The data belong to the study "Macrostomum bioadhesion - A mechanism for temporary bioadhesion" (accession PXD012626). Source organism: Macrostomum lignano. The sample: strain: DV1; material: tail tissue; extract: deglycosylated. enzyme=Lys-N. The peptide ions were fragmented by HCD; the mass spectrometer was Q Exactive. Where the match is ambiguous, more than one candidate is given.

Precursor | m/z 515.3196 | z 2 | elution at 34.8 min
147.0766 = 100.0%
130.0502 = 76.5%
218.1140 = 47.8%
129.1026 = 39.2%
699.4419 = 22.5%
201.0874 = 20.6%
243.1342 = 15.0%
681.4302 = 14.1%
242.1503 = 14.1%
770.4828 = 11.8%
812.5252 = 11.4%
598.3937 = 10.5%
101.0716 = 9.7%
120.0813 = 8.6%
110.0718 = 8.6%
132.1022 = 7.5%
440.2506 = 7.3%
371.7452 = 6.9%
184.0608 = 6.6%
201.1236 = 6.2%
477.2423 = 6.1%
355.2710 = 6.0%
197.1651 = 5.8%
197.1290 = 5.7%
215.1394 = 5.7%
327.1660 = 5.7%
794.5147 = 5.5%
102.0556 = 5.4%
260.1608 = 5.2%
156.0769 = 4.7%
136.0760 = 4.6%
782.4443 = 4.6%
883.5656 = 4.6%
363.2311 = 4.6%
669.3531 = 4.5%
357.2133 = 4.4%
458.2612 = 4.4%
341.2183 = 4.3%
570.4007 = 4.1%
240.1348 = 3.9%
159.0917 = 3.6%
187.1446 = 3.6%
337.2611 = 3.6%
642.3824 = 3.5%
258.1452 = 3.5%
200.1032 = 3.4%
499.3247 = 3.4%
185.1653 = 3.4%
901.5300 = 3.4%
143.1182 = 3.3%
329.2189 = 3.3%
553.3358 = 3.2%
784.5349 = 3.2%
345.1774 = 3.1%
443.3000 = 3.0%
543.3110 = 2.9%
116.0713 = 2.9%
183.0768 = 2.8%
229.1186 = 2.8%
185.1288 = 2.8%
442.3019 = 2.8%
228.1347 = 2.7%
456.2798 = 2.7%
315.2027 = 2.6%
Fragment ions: y1+ +Q = 147.08; y2+ +A = 218.11; y9+ = 901.53; b3+ +KLL = 355.27; b4+ +S = 442.30; b5+ +G = 499.32; b6+ +V = 598.39; b7+ +T = 699.44; b8+ +I = 812.53; b9+ +A = 883.57; y1-NH3+ = 130.05; y2-H2O+ = 200.10; y2-NH3+ = 201.09; b3-H2O+ = 337.26; b7-H2O+ = 681.43; b7-H2O++ = 341.22; b8-H2O+ = 794.51; a6+ = 570.40; a8+ = 784.53; int(IA) = 185.13; int(TI-CO) = 187.14; int(TI-H2O) = 197.13; int(LS) = 201.12; int(TI) = 215.14; int(LSG-H2O) = 240.13; int(LSG) = 258.15; int(SGVT) = 345.18; int(LSGV) = 357.21; imm(Q) = 101.07
First choice: KLLSGVTIAQ - 99%
Elemental formula: C46H84N12O14 | Error: +1.6 ppm | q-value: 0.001 | Peptide ends: one end was not made by the enzyme | Order not shown by the fragments: none